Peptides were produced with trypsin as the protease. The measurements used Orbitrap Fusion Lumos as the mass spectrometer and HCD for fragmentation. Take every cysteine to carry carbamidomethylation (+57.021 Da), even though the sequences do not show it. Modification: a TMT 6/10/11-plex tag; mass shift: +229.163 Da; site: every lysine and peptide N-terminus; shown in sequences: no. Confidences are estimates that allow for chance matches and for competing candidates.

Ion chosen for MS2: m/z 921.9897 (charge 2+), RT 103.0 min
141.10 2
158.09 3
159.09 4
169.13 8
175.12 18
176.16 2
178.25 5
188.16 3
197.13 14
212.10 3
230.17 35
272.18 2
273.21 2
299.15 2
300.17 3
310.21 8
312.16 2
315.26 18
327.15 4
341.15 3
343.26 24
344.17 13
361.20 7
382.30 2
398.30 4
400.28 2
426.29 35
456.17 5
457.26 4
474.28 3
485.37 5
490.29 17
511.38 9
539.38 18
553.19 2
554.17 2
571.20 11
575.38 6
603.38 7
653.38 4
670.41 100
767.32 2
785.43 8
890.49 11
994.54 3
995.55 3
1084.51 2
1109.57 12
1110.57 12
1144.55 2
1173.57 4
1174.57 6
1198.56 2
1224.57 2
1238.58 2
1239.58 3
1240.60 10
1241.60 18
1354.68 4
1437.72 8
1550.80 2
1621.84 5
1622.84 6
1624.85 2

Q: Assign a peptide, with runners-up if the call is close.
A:
  LM(+15.99)IPNEDDPVIWR | firm

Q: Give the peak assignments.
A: 158.09 y(1)-NH3, 159.09 immonium W, 169.13 int PV-CO, 175.12 y(1), 197.13 int PV, 212.10 int PN, 230.17 whole tag, 272.18 int IW-CO, 300.17 int IW, 310.21 int PVI, 312.16 int DPV, 315.26 a(1), 341.15 int PNE, 343.26 b(1), 344.17 y(2)-NH3, 361.20 y(2), 426.29 b(2)-CH4SO, 456.17 int PNED, 457.26 y(3)-NH3, 474.28 y(3), 490.29 b(2), 539.38 b(3)-CH4SO, 571.20 int PNEDD, 575.38 a(3), 603.38 b(3), 653.38 y(5)-NH3, 670.41 y(5), 785.43 y(6), 994.54 b(7)-CH4SO, 995.55 b(7)-CH4SO 13C, 1109.57 b(8)-CH4SO, 1110.57 b(8)-CH4SO 13C, 1173.57 b(8), 1174.57 b(8) 13C, 1240.60 y(10)

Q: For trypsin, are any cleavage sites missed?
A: None present.

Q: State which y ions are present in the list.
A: y1, y2, y3, y5, y6 and y10.

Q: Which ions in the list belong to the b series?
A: b1, b2, b3 and b8.

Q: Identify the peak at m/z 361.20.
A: m/z 361.20 is due to y(2), that is, the last 2 residues (WR), charge 1+.